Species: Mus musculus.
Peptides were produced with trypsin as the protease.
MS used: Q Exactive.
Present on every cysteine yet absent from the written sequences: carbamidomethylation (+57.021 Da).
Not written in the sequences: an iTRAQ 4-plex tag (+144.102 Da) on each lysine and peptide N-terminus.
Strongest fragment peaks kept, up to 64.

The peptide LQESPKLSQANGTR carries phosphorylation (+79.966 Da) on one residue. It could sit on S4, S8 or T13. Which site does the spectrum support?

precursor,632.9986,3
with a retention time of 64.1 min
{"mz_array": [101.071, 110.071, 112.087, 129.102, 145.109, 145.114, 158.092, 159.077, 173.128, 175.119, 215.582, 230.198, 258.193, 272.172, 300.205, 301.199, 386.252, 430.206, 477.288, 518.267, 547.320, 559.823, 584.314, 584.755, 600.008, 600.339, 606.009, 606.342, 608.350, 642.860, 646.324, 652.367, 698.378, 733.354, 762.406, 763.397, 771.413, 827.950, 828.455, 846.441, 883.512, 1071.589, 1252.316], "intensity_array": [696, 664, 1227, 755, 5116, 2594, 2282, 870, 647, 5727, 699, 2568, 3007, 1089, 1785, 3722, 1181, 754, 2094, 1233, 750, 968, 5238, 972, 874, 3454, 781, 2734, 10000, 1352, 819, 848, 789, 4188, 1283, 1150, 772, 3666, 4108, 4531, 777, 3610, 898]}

The peptide is LQES(+79.97)PKLSQANGTR, with the modification on S4. Placement on S4 fits y10(2+) at 608.350, y7 at 733.354 and y8 at 846.441; placement on S8 does not. Putting the modification on S4 matches y10(2+) at 608.350, y7 at 733.354 and y8 at 846.441; putting it on T13 does not.

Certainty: firm
Peak annotations:
- 175.119: y1
- 518.267: y5
- 646.324: y6
- 733.354: y7
- 846.441: y8
- 559.823: y9(2+)
- 608.350: y10(2+)
- 258.193: b1
- 386.252: b2
- 158.092: y1-NH3
- 430.206: y4-NH3
- 642.860: y11-H3PO4(2+)
- 771.413: y13-H3PO4(2+)
- 584.314: b4-H3PO4
- 477.288: b6-H3PO4(2+)
- 230.198: a1
- 600.339: parent-H3PO4(3+)
- 159.077: internal GT
- 101.071: Q immonium
- 112.087: R-NH3 immonium
- 145.109: tag ion